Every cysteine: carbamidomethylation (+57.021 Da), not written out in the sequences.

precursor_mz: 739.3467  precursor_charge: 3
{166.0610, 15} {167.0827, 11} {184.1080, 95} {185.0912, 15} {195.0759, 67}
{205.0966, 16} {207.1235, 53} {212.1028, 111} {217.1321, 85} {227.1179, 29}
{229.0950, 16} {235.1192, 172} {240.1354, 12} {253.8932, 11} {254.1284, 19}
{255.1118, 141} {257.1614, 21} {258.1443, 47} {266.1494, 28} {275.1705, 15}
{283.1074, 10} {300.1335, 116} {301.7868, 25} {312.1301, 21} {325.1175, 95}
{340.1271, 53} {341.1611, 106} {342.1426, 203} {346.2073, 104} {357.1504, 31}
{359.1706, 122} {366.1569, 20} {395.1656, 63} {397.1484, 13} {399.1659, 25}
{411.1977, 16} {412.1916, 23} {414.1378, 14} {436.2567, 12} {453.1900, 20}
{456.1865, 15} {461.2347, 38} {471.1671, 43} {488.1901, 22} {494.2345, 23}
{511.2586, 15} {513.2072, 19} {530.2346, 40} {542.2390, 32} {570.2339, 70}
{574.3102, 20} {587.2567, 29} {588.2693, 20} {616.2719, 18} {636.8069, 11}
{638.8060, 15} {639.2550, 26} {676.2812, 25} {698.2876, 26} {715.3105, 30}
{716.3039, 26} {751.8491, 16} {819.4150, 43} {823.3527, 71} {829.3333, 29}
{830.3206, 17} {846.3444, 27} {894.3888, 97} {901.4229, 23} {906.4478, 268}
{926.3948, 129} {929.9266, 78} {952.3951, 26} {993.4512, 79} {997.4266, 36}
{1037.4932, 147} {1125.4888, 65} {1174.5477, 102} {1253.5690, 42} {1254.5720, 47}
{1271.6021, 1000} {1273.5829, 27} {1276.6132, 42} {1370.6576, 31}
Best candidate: NPFGGGNAMVPHMSGTSLDAQK
Estimated confidence: almost certain, 99%
Alternative assignments: none found
PTMs: none
Matched intensity: 61%
Protein match: Formate dehydrogenase (SMACR_02657, A0A8S9A2M9)
Neutral mass: 2215.018 Da
Order taken from the database: N1-P2, N7-A8, G15-S17, Q21-K22
Marked peaks:
mz,ion
184.1080,a2
195.0759,b2-NH3
205.0966,int(FG)
207.1235,int(PH-CO)
212.1028,b2
235.1192,int(PH)
257.1614,y2-H2O
258.1443,y2-NH3
275.1705,y2
341.1611,b3-H2O
342.1426,b3-NH3
346.2073,y3
359.1706,b3
366.1569,int(PHM)
399.1659,b4-NH3
453.1900,int(PHMS)
456.1865,b5-NH3
461.2347,y4
513.2072,b6-NH3
530.2346,b6
574.3102,y5
698.2876,b8-NH3
715.3105,b8
819.4150,y8
829.3333,b9-NH3
846.3444,b9
906.4478,y9
1037.4932,y10
1174.5477,y11
1254.5720,y12-NH3
1271.6021,y12
1370.6576,y13

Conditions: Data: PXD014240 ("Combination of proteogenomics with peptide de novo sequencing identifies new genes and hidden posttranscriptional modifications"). Sample source (organism): Sordaria macrospora. Mycelium ground in liquid nitrogen, buffer extraction, ethanol precipitation, trypsin or GluC digestion; fractionated peptides on Ultimate 3000 nanoLC with Q Exactive HF, or unfractionated on Orbitrap Fusion Lumos for label-free quantification and PRM; PEAKS searches. Sample details: strain: R19027 (wild type); genotype: wild type; genome: PRJNA391581; material: mycelium; time: 7 days; medium: BMM liquid medium; method: trypsin digestion, pH 8. The enzyme used for digestion was trypsin.